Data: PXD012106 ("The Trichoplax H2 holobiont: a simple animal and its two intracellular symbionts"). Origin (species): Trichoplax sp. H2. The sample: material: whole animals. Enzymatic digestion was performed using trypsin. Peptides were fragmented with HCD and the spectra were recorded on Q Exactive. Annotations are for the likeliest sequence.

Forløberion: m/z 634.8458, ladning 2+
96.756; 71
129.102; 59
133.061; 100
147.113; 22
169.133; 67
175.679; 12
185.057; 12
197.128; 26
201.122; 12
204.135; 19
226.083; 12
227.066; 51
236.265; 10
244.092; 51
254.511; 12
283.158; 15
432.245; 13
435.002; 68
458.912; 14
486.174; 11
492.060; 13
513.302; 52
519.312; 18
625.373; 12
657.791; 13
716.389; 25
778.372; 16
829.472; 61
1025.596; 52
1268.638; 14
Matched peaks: 147.11: y1 | 204.14: y2 | 432.25: y4 | 716.39: y7 | 829.47: y8 | 1025.60: y10 | 513.30: y10^2 | 244.09: b2 | 129.10: y1-H2O | 226.08: b2-H2O | 227.07: b2-NH3
Ranking:
* DQPVINAVIDGK (firm, 99%)
Modified residues: none | Chemical formula: C55H93N15O19 | Explained intensity: 45% | Protein: Dihydrolipoyllysine-residue succinyltransferase component of 2-oxoglutarate dehydrogenase complex, mitochondrial (TRIADDRAFT_61268, B3SAI2) | Protein positions: 243-254 | Neutral mass: 1267.677 Da | Order not shown by the fragments: D1-Q2, P3-V4, N6-V8, I9-D10